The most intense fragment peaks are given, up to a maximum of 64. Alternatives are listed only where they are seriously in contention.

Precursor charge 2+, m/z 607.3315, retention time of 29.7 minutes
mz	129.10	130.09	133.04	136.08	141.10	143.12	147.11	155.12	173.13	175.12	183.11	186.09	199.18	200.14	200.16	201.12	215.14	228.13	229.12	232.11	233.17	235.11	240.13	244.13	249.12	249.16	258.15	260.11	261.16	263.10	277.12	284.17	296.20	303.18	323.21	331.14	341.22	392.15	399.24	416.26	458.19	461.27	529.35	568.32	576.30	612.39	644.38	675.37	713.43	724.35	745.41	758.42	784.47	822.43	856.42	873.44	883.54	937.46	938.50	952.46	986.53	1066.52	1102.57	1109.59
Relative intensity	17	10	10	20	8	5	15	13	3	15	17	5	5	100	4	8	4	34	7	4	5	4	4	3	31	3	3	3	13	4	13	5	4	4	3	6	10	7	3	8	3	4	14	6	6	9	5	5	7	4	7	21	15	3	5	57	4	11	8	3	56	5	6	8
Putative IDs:
  NLIDNDILQR (confidence 99%)
Modified residues: none
Formula: C51H88N16O18
Precursor mass error: +1.8 ppm
Explained intensity: 50%
Bond coverage: 8 of 9
Observed mass: 1212.648 Da
Assigned peaks:
200.14,a2
873.44,y7
986.53,y8
228.13,b2
758.42,y6
175.12,y1
529.35,y4
341.22,b3
201.12,internal-ID-CO
416.26,y3
229.12,internal-ID
856.42,y7-NH3
644.38,y5
303.18,y2
323.21,b3-H2O
458.19,internal-IDND
399.24,y3-NH3

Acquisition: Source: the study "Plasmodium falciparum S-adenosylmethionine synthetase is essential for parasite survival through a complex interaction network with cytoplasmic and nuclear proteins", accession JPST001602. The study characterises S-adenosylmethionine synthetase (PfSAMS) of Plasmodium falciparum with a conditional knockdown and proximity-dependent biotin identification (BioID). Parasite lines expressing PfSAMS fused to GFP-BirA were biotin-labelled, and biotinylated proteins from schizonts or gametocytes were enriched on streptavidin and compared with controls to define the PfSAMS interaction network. Recorded for this sample: organism: Plasmodium falciparum; strain: NF54; extract: streptavidin pull-down of biotinylated proteins; method: nanoLC-MS/MS Orbitrap Exploris 480 DDA positive mode. Protease: trypsin. Peptide fragmentation: HCD.